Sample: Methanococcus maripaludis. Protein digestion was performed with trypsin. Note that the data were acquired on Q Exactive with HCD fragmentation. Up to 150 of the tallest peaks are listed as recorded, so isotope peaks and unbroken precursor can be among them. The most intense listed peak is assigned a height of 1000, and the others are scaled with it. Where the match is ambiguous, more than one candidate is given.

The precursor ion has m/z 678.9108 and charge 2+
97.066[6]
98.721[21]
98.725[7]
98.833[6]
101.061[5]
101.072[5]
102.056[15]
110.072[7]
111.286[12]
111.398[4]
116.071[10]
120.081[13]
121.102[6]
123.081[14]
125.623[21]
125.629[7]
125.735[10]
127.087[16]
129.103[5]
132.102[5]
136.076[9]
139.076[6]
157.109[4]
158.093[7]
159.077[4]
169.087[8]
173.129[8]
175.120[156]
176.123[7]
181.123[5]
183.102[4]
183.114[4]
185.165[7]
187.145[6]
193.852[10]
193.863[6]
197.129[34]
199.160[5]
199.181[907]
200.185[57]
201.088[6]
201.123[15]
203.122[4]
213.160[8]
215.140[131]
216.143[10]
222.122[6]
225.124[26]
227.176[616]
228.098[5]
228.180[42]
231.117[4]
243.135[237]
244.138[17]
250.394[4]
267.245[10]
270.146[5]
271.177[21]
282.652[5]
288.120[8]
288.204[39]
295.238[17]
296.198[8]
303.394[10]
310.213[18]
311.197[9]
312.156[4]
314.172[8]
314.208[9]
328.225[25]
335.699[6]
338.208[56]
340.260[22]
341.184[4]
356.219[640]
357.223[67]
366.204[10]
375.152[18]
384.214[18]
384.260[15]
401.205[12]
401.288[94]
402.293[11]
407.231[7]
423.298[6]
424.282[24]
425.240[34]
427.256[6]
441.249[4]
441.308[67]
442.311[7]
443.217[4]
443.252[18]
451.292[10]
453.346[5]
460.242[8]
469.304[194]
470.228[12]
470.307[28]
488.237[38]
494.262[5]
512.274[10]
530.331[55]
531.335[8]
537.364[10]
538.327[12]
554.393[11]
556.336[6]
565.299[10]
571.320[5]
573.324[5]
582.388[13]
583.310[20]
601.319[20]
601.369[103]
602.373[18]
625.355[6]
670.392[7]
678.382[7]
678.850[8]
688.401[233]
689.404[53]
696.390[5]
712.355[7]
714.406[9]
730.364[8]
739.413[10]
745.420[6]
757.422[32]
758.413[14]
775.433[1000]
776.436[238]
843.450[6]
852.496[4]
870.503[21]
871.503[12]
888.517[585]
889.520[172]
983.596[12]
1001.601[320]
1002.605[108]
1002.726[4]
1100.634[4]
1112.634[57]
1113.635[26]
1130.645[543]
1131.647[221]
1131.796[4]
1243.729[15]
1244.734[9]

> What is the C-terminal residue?
R, arginine.

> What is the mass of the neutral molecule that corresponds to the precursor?
Neutral mass: 1355.807 Da; formula: (m/z − 1.00728) × 2.

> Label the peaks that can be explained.
- E immonium, 102.056
- y1-H2O, 157.109
- y1-NH3, 158.093
- int. SA, 159.077
- int. IS-CO, 173.129
- y1, 175.120
- y1 isotope, 176.123
- int. IS-H2O, 183.114
- a2, 199.181
- a2 isotope, 200.185
- int. AE, 201.088
- int. IS, 201.123
- int. IE-CO, 215.140
- int. IE-CO isotope, 216.143
- int. IE-H2O, 225.124
- b2, 227.176
- b2 isotope, 228.180
- int. IE, 243.135
- int. IE isotope, 244.138
- y2-NH3, 271.177
- int. SAE, 288.120
- y2, 288.204
- int. LIS-H2O, 296.198
- int. AEL, 314.172
- int. LIS, 314.208
- a3, 328.225
- y6-H2O^2, 335.699
- b3-H2O, 338.208
- b3, 356.219
- b3 isotope, 357.223
- int. SSAE, 375.152
- y3-NH3, 384.260
- int. SAEL, 401.205
- y3, 401.288
- y3 isotope, 402.293
- int. AELI, 427.256
- a4, 441.308
- a4 isotope, 442.311
- int. ELIS, 443.252
- b4-H2O, 451.292
- b4, 469.304
- b4 isotope, 470.307
- y4, 530.331
- y4 isotope, 531.335
- a5, 554.393
- b5, 582.388
- y5, 601.369
- y5 isotope, 602.373
- p-NH3^2, 670.392
- y6, 688.401
- y6 isotope, 689.404
- y7-H2O, 757.422
- y7-NH3, 758.413
- y7, 775.433
- y7 isotope, 776.436
- y8-H2O, 870.503
- y8-H2O isotope, 871.503
- y8, 888.517
- y8 isotope, 889.520
- y9-H2O, 983.596
- y9, 1001.601
- y9 isotope, 1002.605
- y10-H2O, 1112.634
- y10-H2O isotope, 1113.635
- y10, 1130.645
- y10 isotope, 1131.647
- y11, 1243.729
- y11 isotope, 1244.734

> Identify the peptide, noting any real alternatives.
LIELISSAELIR
ID confidence: confident
Lower-ranked matches: nothing close

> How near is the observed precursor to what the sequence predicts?
Theory gives m/z 678.9085; the error is then +3.4 ppm.